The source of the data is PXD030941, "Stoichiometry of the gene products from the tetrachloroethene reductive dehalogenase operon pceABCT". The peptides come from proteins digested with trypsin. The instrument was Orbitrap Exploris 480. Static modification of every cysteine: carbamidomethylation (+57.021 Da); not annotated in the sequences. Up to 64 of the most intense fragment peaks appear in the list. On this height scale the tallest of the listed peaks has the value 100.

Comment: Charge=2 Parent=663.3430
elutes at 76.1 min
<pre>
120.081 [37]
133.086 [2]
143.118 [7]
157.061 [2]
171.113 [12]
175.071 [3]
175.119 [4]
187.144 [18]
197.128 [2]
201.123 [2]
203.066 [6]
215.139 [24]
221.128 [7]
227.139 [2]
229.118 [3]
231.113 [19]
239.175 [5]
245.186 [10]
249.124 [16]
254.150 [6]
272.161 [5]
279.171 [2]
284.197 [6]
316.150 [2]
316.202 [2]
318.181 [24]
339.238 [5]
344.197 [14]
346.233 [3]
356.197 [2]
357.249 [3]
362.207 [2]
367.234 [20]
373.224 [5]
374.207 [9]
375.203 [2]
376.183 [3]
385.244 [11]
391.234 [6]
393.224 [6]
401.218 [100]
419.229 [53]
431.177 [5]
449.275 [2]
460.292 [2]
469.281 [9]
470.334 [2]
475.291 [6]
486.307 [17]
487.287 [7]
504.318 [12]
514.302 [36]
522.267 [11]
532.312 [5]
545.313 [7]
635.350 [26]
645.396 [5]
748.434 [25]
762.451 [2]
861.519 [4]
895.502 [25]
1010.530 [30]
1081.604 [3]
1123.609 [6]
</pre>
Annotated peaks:
| m/z | ion |
|---|---|
| 175.119 | y(1) +R |
| 393.224 | y(3) +FA |
| 522.267 | y(4) +E |
| 635.350 | y(5) +L |
| 318.181 | y(5)^2 |
| 748.434 | y(6) +L |
| 895.502 | y(7) +F |
| 1010.530 | y(8) +D |
| 1123.609 | y(9) +L |
| 203.066 | b(2) +SD |
| 316.150 | b(3) +L |
| 431.177 | b(4) +D |
| 175.071 | a(2) |
| 376.183 | internal-LDF |
| 120.081 | F immonium |
Best candidate: SDLDFLLEFAR [near certain]
Molecular formula: C61H92N14O19 | Cleavages seen: 8 of 10